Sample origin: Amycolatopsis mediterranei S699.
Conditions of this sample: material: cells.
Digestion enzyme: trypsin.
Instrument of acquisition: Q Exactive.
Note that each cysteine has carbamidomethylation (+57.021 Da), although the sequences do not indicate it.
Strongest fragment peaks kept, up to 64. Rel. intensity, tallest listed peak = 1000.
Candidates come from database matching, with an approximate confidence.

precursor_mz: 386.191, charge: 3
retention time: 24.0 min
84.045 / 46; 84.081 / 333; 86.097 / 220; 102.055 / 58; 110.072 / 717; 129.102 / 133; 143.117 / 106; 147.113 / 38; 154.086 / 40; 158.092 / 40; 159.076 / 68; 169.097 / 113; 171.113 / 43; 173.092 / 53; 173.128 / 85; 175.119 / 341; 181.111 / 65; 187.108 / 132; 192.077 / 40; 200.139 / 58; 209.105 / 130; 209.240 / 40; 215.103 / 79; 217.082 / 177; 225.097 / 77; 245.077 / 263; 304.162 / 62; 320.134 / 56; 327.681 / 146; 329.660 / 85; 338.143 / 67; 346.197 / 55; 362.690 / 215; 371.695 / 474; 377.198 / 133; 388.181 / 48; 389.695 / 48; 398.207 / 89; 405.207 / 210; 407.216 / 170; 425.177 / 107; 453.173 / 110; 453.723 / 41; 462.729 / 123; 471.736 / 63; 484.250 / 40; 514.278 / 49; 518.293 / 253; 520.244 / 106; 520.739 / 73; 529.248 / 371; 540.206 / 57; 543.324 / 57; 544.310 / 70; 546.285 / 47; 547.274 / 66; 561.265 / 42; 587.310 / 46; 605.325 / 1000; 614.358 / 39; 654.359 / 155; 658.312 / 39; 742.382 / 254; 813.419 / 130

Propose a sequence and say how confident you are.
VDEAHSITER
Assignment confidence: 0.99
Alternative assignments: nothing close

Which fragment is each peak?
* 175.12 = y(1)
* 304.16 = y(2)
* 405.21 = y(3)
* 518.29 = y(4)
* 605.33 = y(5)
* 742.38 = y(6)
* 371.70 = y(6) 2+
* 813.42 = y(7)
* 407.22 = y(7) 2+
* 471.74 = y(8) 2+
* 529.25 = y(9) 2+
* 215.10 = b(2)
* 158.09 = y(1)-NH3
* 388.18 = y(3)-NH3
* 587.31 = y(5)-H2O
* 362.69 = y(6)-H2O 2+
* 398.21 = y(7)-H2O 2+
* 462.73 = y(8)-H2O 2+
* 520.24 = y(9)-H2O 2+
* 520.74 = y(9)-NH3 2+
* 187.11 = a(2)
* 209.11 = int(AH)
* 217.08 = int(DE-CO)
* 225.10 = int(HS)
* 245.08 = int(DE)
* 320.13 = int(EAH-H2O)
* 338.14 = int(EAH)
* 425.18 = int(EAHS)
* 453.17 = int(DEAH)
* 84.05 = immonium E-H2O
* 86.10 = immonium L/I
* 102.06 = immonium E
* 110.07 = immonium H

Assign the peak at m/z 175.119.
The peak at m/z 175.119 comes from y(1), that is, the last residue (R), charge 1+.

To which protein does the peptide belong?
citrate synthase (unknown stereospecificity) (RAM_43385, A0A9R0UDN2), residues 150 to 159.

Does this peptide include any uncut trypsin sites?
Zero.

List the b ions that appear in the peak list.
b2.